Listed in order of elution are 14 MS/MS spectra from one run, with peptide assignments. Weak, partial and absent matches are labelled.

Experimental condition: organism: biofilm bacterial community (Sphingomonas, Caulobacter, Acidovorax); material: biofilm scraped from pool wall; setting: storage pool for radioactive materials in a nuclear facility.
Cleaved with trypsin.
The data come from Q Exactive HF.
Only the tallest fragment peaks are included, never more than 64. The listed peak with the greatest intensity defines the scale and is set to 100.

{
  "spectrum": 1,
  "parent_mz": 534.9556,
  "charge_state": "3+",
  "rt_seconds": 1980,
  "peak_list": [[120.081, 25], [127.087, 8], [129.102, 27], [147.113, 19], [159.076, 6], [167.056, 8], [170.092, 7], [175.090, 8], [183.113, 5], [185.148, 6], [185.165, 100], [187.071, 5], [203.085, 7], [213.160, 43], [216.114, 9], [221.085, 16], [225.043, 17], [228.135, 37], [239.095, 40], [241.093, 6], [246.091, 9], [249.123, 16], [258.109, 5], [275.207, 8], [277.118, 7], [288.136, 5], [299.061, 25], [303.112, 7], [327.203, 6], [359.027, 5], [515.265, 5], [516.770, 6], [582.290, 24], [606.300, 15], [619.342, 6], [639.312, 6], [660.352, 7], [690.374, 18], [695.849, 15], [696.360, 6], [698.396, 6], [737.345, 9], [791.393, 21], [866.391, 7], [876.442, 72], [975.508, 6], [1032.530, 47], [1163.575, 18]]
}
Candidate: IVLNMGVGEATQDKK, probability 99%
Ion assignments: a2 (185.165) | y8 (876.442) | y10 (1032.530) | b2 (213.160) | internal LN (228.135) | y1-18 (129.102) | y11(2+) (582.290) | y1 (147.113) | y6 (690.374) | y11 (1163.575) | y13(2+) (695.849) | internal NM (246.091) | y2 (275.207) | internal NMG (303.112) | y10(2+) (516.770) | y12(2+) (639.312) | y9 (975.508) | y5 (619.342) | internal VLN (327.203) | internal GE-28 (159.076) | internal GEA (258.109) | internal GE (187.071) | internal MGV (288.136)

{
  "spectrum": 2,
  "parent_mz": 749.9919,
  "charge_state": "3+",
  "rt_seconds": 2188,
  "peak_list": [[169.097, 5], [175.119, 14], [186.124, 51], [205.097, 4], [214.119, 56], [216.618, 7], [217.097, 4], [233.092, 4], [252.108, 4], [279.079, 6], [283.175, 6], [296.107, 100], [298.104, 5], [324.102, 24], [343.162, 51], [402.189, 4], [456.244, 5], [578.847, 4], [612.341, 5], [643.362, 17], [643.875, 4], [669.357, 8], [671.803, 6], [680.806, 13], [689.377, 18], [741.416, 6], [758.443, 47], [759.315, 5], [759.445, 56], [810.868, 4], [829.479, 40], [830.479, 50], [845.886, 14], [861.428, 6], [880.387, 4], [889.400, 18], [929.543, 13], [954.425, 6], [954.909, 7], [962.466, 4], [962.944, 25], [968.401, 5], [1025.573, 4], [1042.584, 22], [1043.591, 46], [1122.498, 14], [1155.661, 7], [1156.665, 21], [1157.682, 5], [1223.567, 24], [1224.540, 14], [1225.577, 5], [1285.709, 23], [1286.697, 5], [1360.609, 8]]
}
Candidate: C(+57.02)YFSATSAHTC(+57.02)TGDGGGMVLR, probability 99%
Ion assignments: a2 (296.107) | y19(2+) (962.944) | y12 (1223.567) | b2 (324.102) | y7 (689.377) | y18(2+) (889.400) | y11 (1122.498) | y17(2+) (845.886) | y1 (175.119) | y13(2+) (680.806) | y13 (1360.609) | y9 (861.428) | y13-18(2+) (671.803) | y19-17(2+) (954.425) | y10 (962.466) | y18-18(2+) (880.387)

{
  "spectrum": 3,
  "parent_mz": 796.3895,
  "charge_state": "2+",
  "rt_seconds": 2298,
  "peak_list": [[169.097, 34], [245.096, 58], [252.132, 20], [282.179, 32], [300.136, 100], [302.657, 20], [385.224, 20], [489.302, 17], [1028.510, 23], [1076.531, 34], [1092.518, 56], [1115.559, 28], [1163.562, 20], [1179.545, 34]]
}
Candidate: M(+15.99)PALSPTMEEGTLAK, probability 55% / MPALSPTM(+15.99)EEGTLAK, probability 35%
Too few site-determining ions to place the modification firmly.
Ion assignments for the first candidate: b2 (245.096) | y10 (1076.531) | internal PAL (282.179) | y11 (1163.562) | b3-64 (252.132) | y5 (489.302)

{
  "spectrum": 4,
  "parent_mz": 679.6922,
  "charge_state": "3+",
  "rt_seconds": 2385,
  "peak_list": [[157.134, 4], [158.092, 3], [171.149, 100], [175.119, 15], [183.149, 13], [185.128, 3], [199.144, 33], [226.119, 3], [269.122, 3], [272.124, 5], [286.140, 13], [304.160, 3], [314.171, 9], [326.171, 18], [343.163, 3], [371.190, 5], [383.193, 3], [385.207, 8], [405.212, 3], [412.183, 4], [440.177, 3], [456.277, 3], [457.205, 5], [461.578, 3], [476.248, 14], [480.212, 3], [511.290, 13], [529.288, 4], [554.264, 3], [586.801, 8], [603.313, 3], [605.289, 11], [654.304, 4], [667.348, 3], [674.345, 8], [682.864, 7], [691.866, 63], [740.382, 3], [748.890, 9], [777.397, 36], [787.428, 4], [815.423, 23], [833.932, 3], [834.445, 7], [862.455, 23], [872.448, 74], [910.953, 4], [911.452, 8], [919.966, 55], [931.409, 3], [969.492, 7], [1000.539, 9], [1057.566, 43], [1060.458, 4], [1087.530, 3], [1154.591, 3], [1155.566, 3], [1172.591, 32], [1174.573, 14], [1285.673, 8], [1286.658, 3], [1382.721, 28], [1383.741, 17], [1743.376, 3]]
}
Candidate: VVDGLGNPIDGKGPIEATER, probability 99%
Ion assignments: a2 (171.149) | y8 (872.448) | y13(2+) (691.866) | y18(2+) (919.966) | y10 (1057.566) | y15(2+) (777.397) | b2 (199.144) | y11 (1172.591) | y13 (1382.721) | y17(2+) (862.455) | y7 (815.423) | internal PID (326.171) | y1 (175.119) | y4 (476.248) | internal PIDGK (511.290) | internal DGL (286.140) | y5 (605.289) | b3 (314.171) | y9 (1000.539) | y14(2+) (748.890) | y12 (1285.673) | y11(2+) (586.801) | y18-17(2+) (911.452) | internal VDGL (385.207) | y13-18(2+) (682.864) | y19(2+) (969.492) | b4 (371.190) | internal VDG (272.124) | y18-18(2+) (910.953) | y10(2+) (529.288) | y11-18 (1154.591) | y2 (304.160) | y16(2+) (833.932) | internal DGLG (343.163) | y14-17(2+) (740.382) | internal PIDG (383.193) | internal GNP (269.122) | y3 (405.212) | y1-17 (158.092) | b13-17(2+) (603.313) | y11-17 (1155.566)

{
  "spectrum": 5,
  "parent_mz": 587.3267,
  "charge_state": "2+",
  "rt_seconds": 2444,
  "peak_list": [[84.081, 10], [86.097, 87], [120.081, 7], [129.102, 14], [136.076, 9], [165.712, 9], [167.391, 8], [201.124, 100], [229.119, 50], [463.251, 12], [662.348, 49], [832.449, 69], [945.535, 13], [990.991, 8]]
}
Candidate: DIIGIAQTGTGK, probability 30% / DLLGIAQTGTGK, probability 30% / DLIGIAQTGTGK, probability 30%
Mass alone cannot separate the I and L versions.
Ion assignments for the first candidate: a2 (201.124) | immonium L/I (86.097) | y9 (832.449) | b2 (229.119) | y7 (662.348) | y1-18 (129.102) | y10 (945.535) | y5 (463.251) | immonium K-17 (84.081)

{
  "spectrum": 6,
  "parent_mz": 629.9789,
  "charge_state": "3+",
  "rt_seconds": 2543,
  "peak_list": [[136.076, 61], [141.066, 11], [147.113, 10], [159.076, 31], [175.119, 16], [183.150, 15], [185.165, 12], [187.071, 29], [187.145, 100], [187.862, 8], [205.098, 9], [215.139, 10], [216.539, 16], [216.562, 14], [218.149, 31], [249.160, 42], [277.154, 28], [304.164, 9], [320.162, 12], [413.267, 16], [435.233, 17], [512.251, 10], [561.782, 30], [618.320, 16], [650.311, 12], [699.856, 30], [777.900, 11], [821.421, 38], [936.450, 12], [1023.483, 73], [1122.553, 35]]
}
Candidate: GEFGVYLVSDGSNKPYR, probability 99%
Ion assignments: y9 (1023.483) | immonium Y (136.076) | internal YL-28 (249.160) | y7 (821.421) | y10 (1122.553) | a2 (159.076) | y10(2+) (561.782) | y12(2+) (699.856) | b2 (187.071) | internal YL (277.154) | y3 (435.233) | y1 (175.119) | y11(2+) (618.320) | y8 (936.450) | internal GVY (320.162) | y14(2+) (777.900) | y9(2+) (512.251) | internal FG (205.098) | internal FGV (304.164)

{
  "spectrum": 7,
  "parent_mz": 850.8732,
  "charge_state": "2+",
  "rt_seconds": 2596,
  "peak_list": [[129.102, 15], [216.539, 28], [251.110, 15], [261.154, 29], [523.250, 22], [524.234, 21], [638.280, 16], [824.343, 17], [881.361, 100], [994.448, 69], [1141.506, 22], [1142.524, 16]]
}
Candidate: ATNGDTFLGGEDFDNK, probability 90%
Ion assignments: y8 (881.361) | y9 (994.448) | y2 (261.154) | y10 (1141.506) | y4 (523.250) | y7 (824.343) | y5 (638.280) | y1-18 (129.102)

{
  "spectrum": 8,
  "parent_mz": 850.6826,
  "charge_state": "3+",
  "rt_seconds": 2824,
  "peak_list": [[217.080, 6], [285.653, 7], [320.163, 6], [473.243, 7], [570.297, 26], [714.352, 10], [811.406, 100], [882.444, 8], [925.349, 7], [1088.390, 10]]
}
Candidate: TGTC(+57.02)NFDEYFSEGC(+57.02)APGSPPNSR, probability 90%
Ion assignments: y8 (811.406) | y5 (570.297) | y7 (714.352) | b9 (1088.390) | y9 (882.444) | y4 (473.243) | b8 (925.349) | y5(2+) (285.653) | internal SE (217.080) | y6-18(2+) (320.163)

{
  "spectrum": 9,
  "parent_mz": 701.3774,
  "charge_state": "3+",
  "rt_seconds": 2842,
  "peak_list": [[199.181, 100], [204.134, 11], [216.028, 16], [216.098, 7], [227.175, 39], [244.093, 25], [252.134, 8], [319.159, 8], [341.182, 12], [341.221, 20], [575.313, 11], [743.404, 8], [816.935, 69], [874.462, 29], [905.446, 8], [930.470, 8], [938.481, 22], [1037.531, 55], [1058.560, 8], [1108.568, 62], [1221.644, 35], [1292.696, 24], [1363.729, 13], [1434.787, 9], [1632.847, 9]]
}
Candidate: IINEPTAAALAYGLEKQDGK, probability 99%
Ion assignments: a2 (199.181) | y16(2+) (816.935) | y10 (1108.568) | y9 (1037.531) | b2 (227.175) | y11 (1221.644) | y8 (874.462) | internal NE (244.093) | y12 (1292.696) | y18(2+) (938.481) | b3 (341.221) | y13 (1363.729) | internal PTAA (341.182) | y2 (204.134) | y5 (575.313) | y14 (1434.787) | y16 (1632.847) | y3 (319.159) | internal NE-28 (216.098)

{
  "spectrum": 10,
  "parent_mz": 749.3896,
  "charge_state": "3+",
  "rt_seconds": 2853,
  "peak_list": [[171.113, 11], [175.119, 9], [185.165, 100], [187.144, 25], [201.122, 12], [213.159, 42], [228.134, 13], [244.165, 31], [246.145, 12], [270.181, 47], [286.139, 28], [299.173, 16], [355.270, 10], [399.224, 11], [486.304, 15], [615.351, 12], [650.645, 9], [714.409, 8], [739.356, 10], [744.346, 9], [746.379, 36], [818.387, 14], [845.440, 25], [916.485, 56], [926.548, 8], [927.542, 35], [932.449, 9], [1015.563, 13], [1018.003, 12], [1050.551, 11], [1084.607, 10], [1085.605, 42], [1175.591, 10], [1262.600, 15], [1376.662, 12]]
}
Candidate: VIGIDLGTTNSC(+57.02)VAVMEGGKPK, probability 99%
Ion assignments: a2 (185.165) | y9 (916.485) | b3 (270.181) | b2 (213.159) | y7 (746.379) | y2 (244.165) | internal GID (286.139) | y8 (845.440) | y6-18(2+) (299.173) | y12 (1262.600) | y5 (486.304) | y16(2+) (818.387) | y10 (1015.563) | y13 (1376.662) | y6 (615.351) | internal IG (171.113) | internal IGID (399.224) | y11 (1175.591) | y14(2+) (739.356) | y18(2+) (932.449)

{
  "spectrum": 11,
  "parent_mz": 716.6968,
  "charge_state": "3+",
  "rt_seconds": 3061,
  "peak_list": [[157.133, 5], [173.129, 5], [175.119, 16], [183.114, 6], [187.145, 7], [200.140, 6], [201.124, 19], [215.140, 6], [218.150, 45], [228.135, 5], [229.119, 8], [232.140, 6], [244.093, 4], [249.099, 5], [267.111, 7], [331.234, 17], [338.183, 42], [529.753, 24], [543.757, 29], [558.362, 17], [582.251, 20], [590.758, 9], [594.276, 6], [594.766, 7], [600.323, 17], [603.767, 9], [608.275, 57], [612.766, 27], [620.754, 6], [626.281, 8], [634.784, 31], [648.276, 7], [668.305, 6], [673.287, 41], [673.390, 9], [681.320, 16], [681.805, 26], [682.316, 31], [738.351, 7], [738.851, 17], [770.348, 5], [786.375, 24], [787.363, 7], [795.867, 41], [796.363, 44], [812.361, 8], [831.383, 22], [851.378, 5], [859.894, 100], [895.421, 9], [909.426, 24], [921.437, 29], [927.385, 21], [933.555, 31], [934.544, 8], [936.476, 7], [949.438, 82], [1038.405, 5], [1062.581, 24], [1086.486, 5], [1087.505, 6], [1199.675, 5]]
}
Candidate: TREGNDLYHEFLDAGVIAK, probability 99%
Ion assignments: b15(2+) (859.894) | b8 (949.438) | b10(2+) (608.275) | y2 (218.150) | b13(2+) isotope (796.363) | b6 (673.287) | b13(2+) (795.867) | b9(2+) (543.757) | b11(2+) (681.805) | y10 (1062.581) | b7 (786.375) | b16(2+) (909.426) | b14(2+) (831.383) | y2-17 (201.124) | y11(2+) (600.323) | y3 (331.234) | y6 (558.362) | y7 (673.390) | internal DL (229.119) | internal HE (267.111) | b12(2+) (738.351) | y2-18 (200.140) | internal AGV (228.135) | b9 (1086.486) | b15-17(2+) (851.378) | internal HE-18 (249.099) | internal DAG (244.093)

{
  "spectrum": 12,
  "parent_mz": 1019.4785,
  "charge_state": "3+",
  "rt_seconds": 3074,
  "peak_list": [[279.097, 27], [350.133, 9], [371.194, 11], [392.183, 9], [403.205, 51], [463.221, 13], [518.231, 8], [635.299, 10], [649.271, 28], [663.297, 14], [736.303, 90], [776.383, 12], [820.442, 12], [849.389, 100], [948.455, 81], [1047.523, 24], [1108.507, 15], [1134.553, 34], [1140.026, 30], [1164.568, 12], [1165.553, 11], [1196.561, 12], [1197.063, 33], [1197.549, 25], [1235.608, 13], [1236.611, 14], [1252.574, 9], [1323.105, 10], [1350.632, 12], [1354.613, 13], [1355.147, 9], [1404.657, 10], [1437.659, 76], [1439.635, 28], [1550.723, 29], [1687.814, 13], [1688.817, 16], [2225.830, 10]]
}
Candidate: ALYEAELSQMQQQVSDTSVVLSMDNNR, probability 90%
Ion assignments: y7 (849.389) | y6 (736.303) | y8 (948.455) | y13 (1437.659) | y3 (403.205) | y10 (1134.553) | y5 (649.271) | y9 (1047.523) | y11 isotope (1236.611) | y11 (1235.608) | y12 (1350.632) | y4 (518.231)

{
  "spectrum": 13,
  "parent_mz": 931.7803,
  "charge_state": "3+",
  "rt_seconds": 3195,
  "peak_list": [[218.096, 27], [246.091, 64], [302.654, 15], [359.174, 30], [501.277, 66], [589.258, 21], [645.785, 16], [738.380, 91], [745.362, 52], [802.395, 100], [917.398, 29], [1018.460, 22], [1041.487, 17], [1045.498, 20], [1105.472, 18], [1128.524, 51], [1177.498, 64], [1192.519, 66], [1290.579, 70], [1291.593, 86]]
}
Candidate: NMITGAAQM(+15.99)DGAILVVSSTDGPM(+15.99)PQTR, probability 90%
Ion assignments: y7 (802.395) | y12 (1291.593) | b13 (1290.579) | y4 (501.277) | y11 (1192.519) | b2 (246.091) | b12 (1177.498) | y6 (745.362) | y11-64 (1128.524) | b3 (359.174) | y8 (917.398) | a2 (218.096) | y9 (1018.460) | y10 (1105.472) | y10-64 (1041.487)

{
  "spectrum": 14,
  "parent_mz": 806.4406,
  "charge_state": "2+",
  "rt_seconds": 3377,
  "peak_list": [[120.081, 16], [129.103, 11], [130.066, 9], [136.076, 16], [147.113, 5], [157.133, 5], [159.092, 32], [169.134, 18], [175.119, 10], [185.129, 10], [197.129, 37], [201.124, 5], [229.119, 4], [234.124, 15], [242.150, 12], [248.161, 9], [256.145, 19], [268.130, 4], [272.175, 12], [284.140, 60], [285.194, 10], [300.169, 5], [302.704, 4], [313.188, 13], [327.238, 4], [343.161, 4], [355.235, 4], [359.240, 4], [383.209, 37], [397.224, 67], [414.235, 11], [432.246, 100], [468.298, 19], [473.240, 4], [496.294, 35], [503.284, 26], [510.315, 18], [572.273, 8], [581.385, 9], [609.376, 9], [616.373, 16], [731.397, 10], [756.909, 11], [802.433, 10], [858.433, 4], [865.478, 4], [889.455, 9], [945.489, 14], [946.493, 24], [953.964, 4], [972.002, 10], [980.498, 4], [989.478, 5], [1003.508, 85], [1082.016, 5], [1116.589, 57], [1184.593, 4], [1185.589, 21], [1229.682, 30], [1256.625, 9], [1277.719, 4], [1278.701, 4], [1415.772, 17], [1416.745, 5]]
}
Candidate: VPWLIGGSADLAPSTK, probability 99%
Ion assignments: y4 (432.246) | y11 (1003.508) | internal PWL (397.224) | internal PW (284.140) | y12 (1116.589) | b2 (197.129) | b3 (383.209) | b4 (496.294) | immonium W (159.092) | y13 (1229.682) | y5 (503.284) | y10 (946.493) | a4 (468.298) | internal PW-28 (256.145) | a2 (169.134) | y14 (1415.772) | y6 (616.373) | internal WL-28 (272.175) | y4-18 (414.235) | y1-18 (129.103) | y15(2+) (756.909) | internal LA (185.129) | y8 (802.433) | y7 (731.397) | a5 (581.385) | b5 (609.376) | y9 (889.455) | y2 (248.161) | internal DL-28 (201.124) | internal WL (300.169) | y1 (147.113) | internal LA-28 (157.133) | internal DL (229.119)